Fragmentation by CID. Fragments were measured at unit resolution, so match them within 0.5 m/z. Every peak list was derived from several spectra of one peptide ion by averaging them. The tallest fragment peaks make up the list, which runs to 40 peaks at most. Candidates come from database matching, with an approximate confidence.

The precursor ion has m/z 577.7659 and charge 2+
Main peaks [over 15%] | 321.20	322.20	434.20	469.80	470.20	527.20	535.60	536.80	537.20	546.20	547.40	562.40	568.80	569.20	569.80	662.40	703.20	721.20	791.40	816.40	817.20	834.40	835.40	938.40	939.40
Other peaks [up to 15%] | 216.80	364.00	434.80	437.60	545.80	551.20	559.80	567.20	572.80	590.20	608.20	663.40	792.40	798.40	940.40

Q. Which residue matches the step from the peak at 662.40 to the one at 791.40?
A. Difference 129.00, in line with glutamate (E) (residue mass 129.04).

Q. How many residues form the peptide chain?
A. Peptide length = 10 residues.

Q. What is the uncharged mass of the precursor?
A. Multiplying (m/z − 1.00728) by 2 gives a neutral mass of 1153.517 Da.

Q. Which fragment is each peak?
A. 321.20 y(3) +SSK | 434.20 y(4) +I | 662.40 y(6) +DL | 791.40 y(7) +E | 938.40 y(8) +M[Oxidation] | 469.80 y(8)^2+ | 527.20 y(9)^2+ +D | 364.00 b(3) +TDM[Oxidation] | 608.20 b(5) +ED | 721.20 b(6) +L | 834.40 b(7) +I | 590.20 b(5)-H2O | 703.20 b(6)-H2O | 816.40 b(7)-H2O | 568.80 parent-H2O^2+ | 663.40 y(6) isotope | 792.40 y(7) isotope | 835.40 b(7) isotope | 939.40 y(8) isotope

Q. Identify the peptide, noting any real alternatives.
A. TDM[Oxidation]EDLISSK, 99%